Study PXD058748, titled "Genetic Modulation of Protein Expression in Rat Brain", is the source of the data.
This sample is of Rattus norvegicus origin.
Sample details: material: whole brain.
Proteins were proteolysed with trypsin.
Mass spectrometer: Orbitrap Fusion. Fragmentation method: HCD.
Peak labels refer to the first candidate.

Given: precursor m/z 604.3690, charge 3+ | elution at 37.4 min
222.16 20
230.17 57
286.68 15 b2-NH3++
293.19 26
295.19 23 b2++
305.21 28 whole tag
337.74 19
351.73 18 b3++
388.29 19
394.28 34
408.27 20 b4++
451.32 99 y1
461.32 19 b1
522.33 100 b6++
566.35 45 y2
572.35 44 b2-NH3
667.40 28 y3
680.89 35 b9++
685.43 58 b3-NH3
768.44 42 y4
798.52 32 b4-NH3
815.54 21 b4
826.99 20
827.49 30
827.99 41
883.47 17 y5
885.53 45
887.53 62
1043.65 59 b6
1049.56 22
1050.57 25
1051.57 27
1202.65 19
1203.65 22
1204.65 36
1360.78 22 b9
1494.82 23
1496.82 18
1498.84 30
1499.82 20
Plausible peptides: {"[TMTpro]-RQLLLDTTDK[TMTpro]": 0.99}
Formula: C67[13C]14H141N17[15N]4O24 | Theoretical neutral mass: 1810.0809 Da | Error: +2.3 ppm | Bonds covered: 9 of 9 | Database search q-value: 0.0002 | Species: Rattus norvegicus | Residues the ladder does not order: none